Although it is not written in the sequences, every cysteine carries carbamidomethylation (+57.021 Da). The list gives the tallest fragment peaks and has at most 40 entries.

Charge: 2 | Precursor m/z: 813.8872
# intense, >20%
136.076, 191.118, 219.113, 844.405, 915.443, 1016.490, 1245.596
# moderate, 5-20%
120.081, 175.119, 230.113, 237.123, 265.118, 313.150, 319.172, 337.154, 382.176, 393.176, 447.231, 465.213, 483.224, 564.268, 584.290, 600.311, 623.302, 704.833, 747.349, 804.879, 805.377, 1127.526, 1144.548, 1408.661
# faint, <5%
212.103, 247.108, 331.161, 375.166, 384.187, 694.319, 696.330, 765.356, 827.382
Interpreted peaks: 120.08 [imm F], 136.08 [imm Y], 175.12 [y1], 191.12 [a2], 212.10 [internal TQ-18], 219.11 [b2], 230.11 [internal TQ], 237.12 [internal YT-28], 247.11 [internal YT-18], 265.12 [internal YT], 313.15 [internal TQT-18], 319.17 [y3], 331.16 [internal TQT], 375.17 [internal YTQ-18], 382.18 [b3], 393.18 [internal YTQ], 447.23 [y4], 465.21 [b4-18], 483.22 [b4], 564.27 [y10-17^2+], 584.29 [y5], 623.30 [y11^2+], 694.32 [b6-18], 704.83 [y12^2+], 747.35 [y6], 765.36 [b7-18], 804.88 [precursor-18^2+], 805.38 [precursor-17^2+], 827.38 [y7-17], 844.41 [y7], 915.44 [y8], 1016.49 [y9], 1127.53 [y10-17], 1144.55 [y10], 1245.60 [y11], 1408.66 [y12]
Likeliest peptide: AFYTQTAPYHQGSR
Match probability: 99%
Not ruled out: none close
PTMs: none
Monoisotopic mass: 1625.7587 Da
Error: +0.7 ppm
Share of listed intensity explained: 96%
Bond coverage: 11 of 13
Source protein: Eukaryotic translation initiation factor 2b (A0A0F7SET3)
Protein positions: 214-227
Neutral mass: 1625.760 Da
Order not fixed by the main ion series: A1-F2, G12-S13

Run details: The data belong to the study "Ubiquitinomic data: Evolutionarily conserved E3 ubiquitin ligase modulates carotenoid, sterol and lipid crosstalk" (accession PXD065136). The sample is from Phaffia rhodozyma. Digestion of the proteins employed trypsin. Spectra from Q Exactive HF-X, fragmentation method HCD.